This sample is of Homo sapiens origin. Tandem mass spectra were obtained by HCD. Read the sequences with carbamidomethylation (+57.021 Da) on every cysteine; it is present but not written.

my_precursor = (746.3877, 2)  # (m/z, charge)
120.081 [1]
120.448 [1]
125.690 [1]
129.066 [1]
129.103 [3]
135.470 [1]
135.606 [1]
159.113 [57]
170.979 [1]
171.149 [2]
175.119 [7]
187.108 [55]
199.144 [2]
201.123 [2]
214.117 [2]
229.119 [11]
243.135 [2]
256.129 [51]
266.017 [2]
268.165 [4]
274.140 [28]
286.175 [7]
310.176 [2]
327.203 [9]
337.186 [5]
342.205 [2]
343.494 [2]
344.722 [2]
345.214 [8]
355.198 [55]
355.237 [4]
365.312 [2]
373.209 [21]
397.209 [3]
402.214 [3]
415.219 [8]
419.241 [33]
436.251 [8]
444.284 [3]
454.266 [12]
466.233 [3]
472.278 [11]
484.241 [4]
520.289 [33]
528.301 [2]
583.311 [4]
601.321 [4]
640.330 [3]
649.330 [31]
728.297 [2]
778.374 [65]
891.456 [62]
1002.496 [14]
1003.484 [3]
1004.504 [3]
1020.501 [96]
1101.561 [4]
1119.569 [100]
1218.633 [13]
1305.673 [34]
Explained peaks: 120.081 immonium F, 159.113 a2, 171.149 internal VV-CO, 175.119 y1, 187.108 b2, 199.144 internal VV, 201.123 internal VE-CO, 229.119 internal VE, 243.135 internal EL, 256.129 b3-H2O, 268.165 internal VSV-H2O, 274.140 b3, 286.175 internal VSV, 342.205 internal VEL, 345.214 a4, 355.198 b4-H2O, 373.209 b4, 402.214 y3-NH3, 415.219 internal SVVE, 419.241 y3, 444.284 a5, 454.266 b5-H2O, 472.278 b5, 520.289 y4, 583.311 b6-H2O, 601.321 b6, 649.330 y5, 778.374 y6, 891.456 y7, 1002.496 y8-H2O, 1020.501 y8, 1101.561 y9-H2O, 1119.569 y9, 1218.633 y10, 1305.673 y11
Best hit: SVSVVELEETPFR
Confidence: 99%
Could also be: none close
Formula: C66H106N16O23 | Calculated mass: 1490.7617 Da | Precursor mass error: -0.6 ppm | Share of listed intensity explained: 92% | Bond coverage: 10 of 12 | Organism: Homo sapiens | Observed mass: 1490.761 Da | Order not shown by the fragments: S1-V2, P11-F12